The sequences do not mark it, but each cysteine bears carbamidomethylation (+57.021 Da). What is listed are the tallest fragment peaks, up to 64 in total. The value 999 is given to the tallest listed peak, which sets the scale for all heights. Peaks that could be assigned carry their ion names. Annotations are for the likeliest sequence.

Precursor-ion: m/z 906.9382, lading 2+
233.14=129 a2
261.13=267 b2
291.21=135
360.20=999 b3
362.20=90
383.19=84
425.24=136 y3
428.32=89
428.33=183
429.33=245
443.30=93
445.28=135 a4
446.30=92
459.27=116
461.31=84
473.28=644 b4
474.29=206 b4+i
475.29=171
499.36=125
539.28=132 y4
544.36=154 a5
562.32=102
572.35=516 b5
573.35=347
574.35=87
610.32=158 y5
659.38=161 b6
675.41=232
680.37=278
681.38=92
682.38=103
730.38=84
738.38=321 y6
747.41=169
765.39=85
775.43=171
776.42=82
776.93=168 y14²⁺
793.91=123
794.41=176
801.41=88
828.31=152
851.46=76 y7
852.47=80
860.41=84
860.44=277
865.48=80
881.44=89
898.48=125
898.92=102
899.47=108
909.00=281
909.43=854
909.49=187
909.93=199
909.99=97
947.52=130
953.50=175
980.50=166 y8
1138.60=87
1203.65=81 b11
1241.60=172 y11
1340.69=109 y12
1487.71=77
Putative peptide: MEVLVSSSEIQANYDK (secure)
Modified residues: none; Calculated mass: 1811.8611 Da; Matched intensity: 41%; Cleavages seen: 11 of 15; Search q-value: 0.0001; From protein: Chitin synthase 1 (CHS1, P08004); Protein positions: 992-1007; Organism: Saccharomyces cerevisiae; Order not shown by the fragments: M1-E2, Y14-K16

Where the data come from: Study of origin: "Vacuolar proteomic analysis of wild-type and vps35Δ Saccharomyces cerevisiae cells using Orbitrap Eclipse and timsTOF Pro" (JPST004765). The material is from Saccharomyces cerevisiae. Sample conditions: strain: BY4741; material: isolated vacuoles; genotype: vps35 deletion; time: stationary phase. The protein sample was treated with trypsin for digestion. Fragments were measured at unit resolution, so match them within 0.5 m/z.